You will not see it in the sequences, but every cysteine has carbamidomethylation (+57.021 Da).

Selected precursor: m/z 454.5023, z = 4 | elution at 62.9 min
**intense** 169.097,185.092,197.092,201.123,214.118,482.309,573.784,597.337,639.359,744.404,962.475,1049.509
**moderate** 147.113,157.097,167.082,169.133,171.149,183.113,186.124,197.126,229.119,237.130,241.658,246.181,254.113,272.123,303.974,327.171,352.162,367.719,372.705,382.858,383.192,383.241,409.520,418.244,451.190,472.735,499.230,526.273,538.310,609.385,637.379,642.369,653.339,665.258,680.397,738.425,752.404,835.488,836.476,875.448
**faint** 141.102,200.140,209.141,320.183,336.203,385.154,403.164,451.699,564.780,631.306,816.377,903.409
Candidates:
- DLDPARVNVPVIGGHAGK [probable]
Mods: none | Elemental formula: C79H131N25O24 | Monoisotopic mass: 1813.9799 Da | Precursor error: +0.1 ppm | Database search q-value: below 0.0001 | Source protein: Malate dehydrogenase, mitochondrial (MDH2, Q32LG3) | Protein's organism: Bos taurus | Neutral mass: 1813.980 Da
Matched peaks: [(147.113, "y1"), (186.124, "y2-H2O"), (201.123, "a2"), (229.119, "b2"), (320.183, "y7 2+"), (418.244, "y9 2+"), (526.273, "y6"), (639.359, "y7"), (738.425, "y8")]
Apparently also in the isolation window: VNPSSMFDVHVK (3+), giving b2 214.118, y2 246.181, y3 383.241, y4 482.309, y5 597.337, y6 744.404, y7 875.448, y8 962.475, y9 1049.509

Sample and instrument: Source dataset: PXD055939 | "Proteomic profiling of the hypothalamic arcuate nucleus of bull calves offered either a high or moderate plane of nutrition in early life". Sample source (organism): Bos taurus. Recorded for this sample: material: hypothalamic arcuate nucleus. The proteins had been digested by trypsin. Mass spectrometer: Q Exactive HF. Fragmentation method: HCD.